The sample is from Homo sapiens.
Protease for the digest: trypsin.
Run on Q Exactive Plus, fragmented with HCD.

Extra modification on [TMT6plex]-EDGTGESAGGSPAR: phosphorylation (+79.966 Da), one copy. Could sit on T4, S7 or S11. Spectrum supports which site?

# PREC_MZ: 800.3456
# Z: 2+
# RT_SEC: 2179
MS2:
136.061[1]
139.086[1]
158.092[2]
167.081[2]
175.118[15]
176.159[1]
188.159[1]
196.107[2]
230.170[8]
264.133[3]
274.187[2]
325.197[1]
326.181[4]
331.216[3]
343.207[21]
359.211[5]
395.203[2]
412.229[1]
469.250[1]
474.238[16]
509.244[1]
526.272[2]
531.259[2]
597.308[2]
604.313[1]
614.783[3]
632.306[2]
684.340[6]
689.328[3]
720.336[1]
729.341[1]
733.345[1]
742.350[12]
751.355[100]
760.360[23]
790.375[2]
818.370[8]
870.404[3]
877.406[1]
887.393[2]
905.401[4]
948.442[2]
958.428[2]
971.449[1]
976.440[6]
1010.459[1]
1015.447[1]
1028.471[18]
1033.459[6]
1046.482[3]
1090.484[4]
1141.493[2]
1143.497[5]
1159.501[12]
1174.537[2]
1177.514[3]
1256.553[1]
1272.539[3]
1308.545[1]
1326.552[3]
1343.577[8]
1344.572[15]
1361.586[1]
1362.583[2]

The modification is assigned to S11: [TMT6plex]-EDGTGESAGGS[Phospho]PAR. ion(s): b7 at 905.401, b8 at 976.440 and b9 at 1033.459 | fits: S11 | does not fit: S7. Supporting ion data: b6 at 818.370, b8 at 976.440 and b9 at 1033.459. Fit: S11, not T4.

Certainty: near certain
Peak annotations:
158.09: y1-17
175.12: y1
230.17: intact tag
325.20: y3-18
326.18: y3-17
331.22: a1
343.21: y3
359.21: b1
412.23: y4-98
469.25: y5-98
474.24: b2
526.27: y6-98
531.26: b3
597.31: y7-98
604.31: a4
632.31: b4
684.34: y8-98
689.33: b5
751.36: p-98^2
790.38: a6
818.37: b6
870.40: y10-98
877.41: a7
887.39: b7-18
905.40: b7
948.44: a8
958.43: b8-18
971.45: y11-98
976.44: b8
1015.45: b9-18
1028.47: y12-98
1033.46: b9
1090.48: b10
1143.50: y13-98
1159.50: b11-98
1256.55: b12-98